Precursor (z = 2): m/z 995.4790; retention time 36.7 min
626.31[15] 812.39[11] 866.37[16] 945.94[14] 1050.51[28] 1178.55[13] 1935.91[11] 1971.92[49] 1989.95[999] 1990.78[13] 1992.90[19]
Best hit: VPTQAEWQALNSC[+57.0215]SSVGR - 90%
Modified residues: carbamidomethylation on C13
Theoretical neutral mass: 1988.9374 Da
Precursor mass error: +3.0 ppm
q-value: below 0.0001
Peak annotations:
626.31 → b6
812.39 → b7
866.37 → y8
945.94 → y17(2+)
1050.51 → y10
1178.55 → y11
1989.95 → p

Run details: The sample derives from Chryseobacterium nematophagum. Overnight culture supernatants were filtered and proteins precipitated with TCA, then digested with trypsin by FASP. Peptides were run by nanoLC on a C18 Aurora column coupled to a timsTOF HT in DDA-PASEF mode. Sample details: material: culture supernatant (secreted proteins); time: overnight culture; extract: TCA precipitation. Digestion: trypsin. Measurements were performed with timsTOF HT as the instrument.